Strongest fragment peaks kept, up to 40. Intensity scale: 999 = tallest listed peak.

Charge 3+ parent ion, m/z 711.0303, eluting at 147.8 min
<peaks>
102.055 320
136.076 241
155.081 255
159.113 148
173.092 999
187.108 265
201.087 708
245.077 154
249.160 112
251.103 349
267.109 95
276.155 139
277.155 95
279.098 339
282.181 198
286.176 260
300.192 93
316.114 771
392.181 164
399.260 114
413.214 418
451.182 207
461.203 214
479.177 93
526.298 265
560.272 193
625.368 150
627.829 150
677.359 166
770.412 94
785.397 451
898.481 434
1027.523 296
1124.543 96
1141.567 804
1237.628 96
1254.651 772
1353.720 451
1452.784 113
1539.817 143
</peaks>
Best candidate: AEDYLSVVLNQ[Deamidated]LC[Carbamidomethyl]VLHEK 0.98
Modifications: deamidation on Q11 and carbamidomethylation on C13; Formula: C94H151N23O31S; Monoisotopic mass: 2130.0667 Da; Explained intensity: 94%; Bonds covered: 15 of 17; Protein's organism: Homo sapiens; Order not fixed by the main ion series: A1-E2, E17-K18
Peaks accounted for:
  102.06 immonium E
  136.08 immonium Y
  159.11 internal SV-28
  173.09 a2
  187.11 internal SV
  201.09 b2
  245.08 internal ED
  249.16 internal YL-28
  251.10 internal DY-28
  267.11 internal HE
  276.16 y2
  277.16 internal YL
  279.10 internal DY
  282.18 internal LSV-18
  286.18 internal SVV
  300.19 internal LSV
  316.11 b3
  392.18 internal DYL
  399.26 internal LSVV
  413.21 y3
  451.18 a4
  479.18 b4
  526.30 y4
  625.37 y5
  627.83 y10^2+
  677.36 y11^2+
  770.41 y13^2+
  785.40 y6
  898.48 y7
  1027.52 y8
  1124.54 y9-17
  1141.57 y9
  1237.63 y10-17
  1254.65 y10
  1353.72 y11
  1452.78 y12
  1539.82 y13

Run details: Source organism: Homo sapiens. Conditions of this sample: material: stimulated saliva; extract: LysC and trypsin digest; method: nano-LC C18 reversed phase, Q Exactive HF, top12 DDA HCD. The technique used to fragment the peptides was HCD.